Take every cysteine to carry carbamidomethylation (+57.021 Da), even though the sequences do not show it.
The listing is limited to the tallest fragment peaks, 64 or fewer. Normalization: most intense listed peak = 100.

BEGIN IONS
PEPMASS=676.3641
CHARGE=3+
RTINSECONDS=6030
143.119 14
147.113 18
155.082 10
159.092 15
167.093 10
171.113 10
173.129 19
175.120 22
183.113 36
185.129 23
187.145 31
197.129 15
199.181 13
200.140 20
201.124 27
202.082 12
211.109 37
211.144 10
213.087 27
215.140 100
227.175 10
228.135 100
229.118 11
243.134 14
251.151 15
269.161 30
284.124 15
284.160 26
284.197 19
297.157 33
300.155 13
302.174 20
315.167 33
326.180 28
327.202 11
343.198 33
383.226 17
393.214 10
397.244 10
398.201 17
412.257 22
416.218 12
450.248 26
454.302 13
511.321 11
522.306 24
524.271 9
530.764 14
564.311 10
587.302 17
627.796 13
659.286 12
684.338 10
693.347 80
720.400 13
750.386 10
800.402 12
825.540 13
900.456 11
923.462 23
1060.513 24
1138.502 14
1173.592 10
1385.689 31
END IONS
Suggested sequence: LNSLTIPDIHGDAGTPVGHI, very high
Monoisotopic mass: 2026.0484 Da
Precursor error: +10.9 ppm
Bonds covered: 10 of 19
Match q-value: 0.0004
Specificity: one end was not made by the enzyme
Residues whose order the peaks leave open: L1-N2, T5-I6, P7-D8, G11-T15, P16-V17, H19-I20
Peak labels:
| m/z | ion |
|---|---|
| 228.135 | b2 |
| 693.347 | y14^2 |
| 211.109 | b2-NH3 |
| 297.157 | b3-H2O |
| 315.167 | b3 |
| 1385.689 | y14 |
| 269.161 | y2 |
| 326.180 | y3 |
| 1060.513 | y11 |
| 522.306 | y5 |
| 923.462 | y10 |
| 200.140 | a2 |
| 587.302 | y12^2 |
| 251.151 | y2-H2O |
| 530.764 | y11^2 |
| 800.402 | y16^2 |
| 416.218 | internal NSLT |
| 900.456 | y18^2 |
| 1173.592 | y12 |
| 684.338 | y14-H2O^2 |

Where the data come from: The sample was obtained from Nematostella vectensis. The study asks how abiotic stress affects venom (toxin) production in the sea anemone Nematostella vectensis from populations along a latitudinal cline. For proteomics, female polyps from a Massachusetts and a North Carolina population were exposed to a combined stress (heat, salinity, UV) or kept at control conditions, and their proteomes were compared by label-free quantification, with control and stress samples run in pairs and technical triplicates. Sample conditions: material: whole polyps (3 females pooled); strain: North Carolina population; treatment: control (20 °C, normal conditions). For digestion, trypsin was used. The fragmentation method was HCD, and the measurements were made on Q Exactive.